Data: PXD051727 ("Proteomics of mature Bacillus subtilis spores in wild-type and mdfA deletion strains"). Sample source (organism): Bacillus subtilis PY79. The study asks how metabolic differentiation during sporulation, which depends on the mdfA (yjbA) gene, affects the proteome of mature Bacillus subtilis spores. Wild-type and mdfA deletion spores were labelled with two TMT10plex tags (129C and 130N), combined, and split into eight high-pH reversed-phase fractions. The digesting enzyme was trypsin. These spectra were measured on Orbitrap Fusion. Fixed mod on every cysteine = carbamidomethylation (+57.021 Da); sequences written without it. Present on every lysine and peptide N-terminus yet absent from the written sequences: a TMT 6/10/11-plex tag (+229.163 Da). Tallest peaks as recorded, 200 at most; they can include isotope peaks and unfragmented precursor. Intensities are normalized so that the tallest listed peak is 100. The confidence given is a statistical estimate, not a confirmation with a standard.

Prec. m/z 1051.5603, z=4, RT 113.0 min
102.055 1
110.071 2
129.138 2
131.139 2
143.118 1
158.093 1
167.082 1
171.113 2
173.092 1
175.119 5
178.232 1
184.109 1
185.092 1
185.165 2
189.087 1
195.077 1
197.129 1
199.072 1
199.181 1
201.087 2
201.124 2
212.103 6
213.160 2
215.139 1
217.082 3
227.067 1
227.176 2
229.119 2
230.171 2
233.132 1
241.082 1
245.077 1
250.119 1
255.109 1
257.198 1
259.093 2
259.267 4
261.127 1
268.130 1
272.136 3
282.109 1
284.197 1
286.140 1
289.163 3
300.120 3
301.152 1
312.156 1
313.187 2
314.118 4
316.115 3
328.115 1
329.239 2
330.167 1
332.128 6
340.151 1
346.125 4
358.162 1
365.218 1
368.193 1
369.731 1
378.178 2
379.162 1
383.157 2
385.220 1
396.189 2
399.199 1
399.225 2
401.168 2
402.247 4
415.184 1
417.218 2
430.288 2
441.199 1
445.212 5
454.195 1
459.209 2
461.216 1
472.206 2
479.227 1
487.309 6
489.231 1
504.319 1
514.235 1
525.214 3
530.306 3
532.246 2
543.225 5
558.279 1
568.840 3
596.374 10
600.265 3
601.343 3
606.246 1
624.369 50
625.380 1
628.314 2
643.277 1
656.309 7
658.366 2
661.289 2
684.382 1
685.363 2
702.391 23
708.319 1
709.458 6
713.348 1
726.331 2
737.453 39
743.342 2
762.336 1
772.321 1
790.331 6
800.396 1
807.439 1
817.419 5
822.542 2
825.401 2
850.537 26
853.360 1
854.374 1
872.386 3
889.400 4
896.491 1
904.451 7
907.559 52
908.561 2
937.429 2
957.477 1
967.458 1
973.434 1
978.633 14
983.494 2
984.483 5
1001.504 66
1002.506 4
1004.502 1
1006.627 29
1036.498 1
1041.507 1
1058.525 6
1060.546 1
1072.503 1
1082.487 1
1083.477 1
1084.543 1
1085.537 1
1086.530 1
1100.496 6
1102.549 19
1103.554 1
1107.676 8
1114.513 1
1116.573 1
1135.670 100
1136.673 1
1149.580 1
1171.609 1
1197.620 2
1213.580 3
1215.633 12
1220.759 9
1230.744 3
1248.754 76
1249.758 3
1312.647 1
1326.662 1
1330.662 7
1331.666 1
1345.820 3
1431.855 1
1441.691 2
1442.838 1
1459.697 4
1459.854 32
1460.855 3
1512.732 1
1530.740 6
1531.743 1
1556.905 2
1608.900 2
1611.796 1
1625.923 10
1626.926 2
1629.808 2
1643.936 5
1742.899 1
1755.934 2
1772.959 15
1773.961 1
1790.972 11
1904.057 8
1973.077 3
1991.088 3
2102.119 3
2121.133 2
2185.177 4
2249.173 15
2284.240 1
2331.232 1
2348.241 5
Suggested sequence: VTGHLLGVEIPNPSM(+15.99)ISEEVIIVAEDLTPSDTAQLNR (almost certain, 99%)
Mass error: +3.3 ppm | Explained intensity: 89% | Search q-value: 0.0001 | Organism: Bacillus subtilis | Precursor neutral mass: 4202.212 Da
Peak assignments: 102.055 E immonium, 110.071 H immonium, 129.138 reporter, 131.139 reporter, 143.118 LG-CO internal, 158.093 y1-NH3, 167.082 PS-H2O internal, 171.113 LG internal, 173.092 TA internal, 175.119 y1, 184.109 PN-CO internal, 185.092 PS internal, 185.165 VI-CO internal, 189.087 SE-CO internal, 197.129 LT-H2O internal, 199.072 SE-H2O internal, 199.181 LL-CO internal, 201.087 AE internal, 201.124 IS internal, 212.103 PN internal, 213.160 VI internal, 215.139 LT internal, 217.082 SE internal, 227.067 ED-H2O internal, 227.176 LL internal, 229.119 VE internal, 230.171 cleaved tag, 233.132 M(+15.99)I-CO internal, 241.082 EE-H2O internal, 245.077 ED internal, 259.093 EE internal, 261.127 M(+15.99)I internal, 268.130 GVE-H2O internal, 272.136 y2-NH3, 282.109 PSD-H2O internal, 284.197 LLG internal, 286.140 GVE internal, 289.163 y2, 300.120 PSD internal, 301.152 TAQ internal, 312.156 ISE-H2O internal, 313.187 AQL internal, 314.118 PSM(+15.99)-H2O internal, 316.115 AED internal, 328.115 SEE-H2O internal, 329.239 b1, 330.167 ISE internal, 332.128 PSM(+15.99) internal, 340.151 EEV-H2O internal, 346.125 SEE internal, 358.162 EEV internal, 385.220 y3-NH3, 396.189 PNPS internal, 399.225 LGVE internal, 401.168 TPSD internal, 402.247 y3, 415.184 VAED internal, 430.288 b2, 445.212 PSM(+15.99)I internal, 459.209 ISEE internal, 472.206 PSDTA internal, 487.309 b3, 530.306 y4, 532.246 PSM(+15.99)IS internal, 543.225 PNPSM(+15.99) internal, 596.374 a4, 600.265 PSDTAQ internal, 601.343 y5, 624.369 b4, 656.309 PNPSM(+15.99)I internal, 661.289 PSM(+15.99)ISE internal, 684.382 y6-H2O, 685.363 y6-NH3, 702.391 y6, 709.458 a5, 737.453 b5, 800.396 y7-NH3, 817.419 y7, 822.542 a6, 850.537 b6, 904.451 y8, 907.559 b7, 908.561 b7 M+1, 978.633 a8, 983.494 y9-H2O, 984.483 y9-NH3, 1001.504 y9, 1002.506 y9 M+1, 1006.627 b8, 1084.543 y10-H2O, 1085.537 y10-H2O M+1, 1102.549 y10, 1103.554 y10 M+1, 1107.676 a9, 1116.573 b19-NH3(2+), 1135.670 b9, 1136.673 b9 M+1, 1197.620 y11-H2O, 1215.633 y11, 1220.759 a10, 1230.744 b10-H2O, 1248.754 b10, 1249.758 b10 M+1, 1312.647 y12-H2O, 1330.662 y12, 1331.666 y12 M+1, 1431.855 a12, 1441.691 y13-H2O, 1459.697 y13, 1459.854 b12, 1460.855 b12 M+1, 1512.732 y14-H2O, 1530.740 y14, 1531.743 y14 M+1, 1556.905 b13, 1611.796 y15-H2O, 1625.923 b14-H2O, 1626.926 b14-H2O M+1, 1629.808 y15, 1643.936 b14, 1742.899 y16, 1772.959 b15-H2O, 1773.961 b15-H2O M+1, 1790.972 b15, 1904.057 b16, 1973.077 b17-H2O, 1991.088 b17, 2102.119 b18-H2O, 2185.177 b19-CH4SO, 2249.173 b19, 2284.240 b20-CH4SO, 2331.232 b20-NH3, 2348.241 b20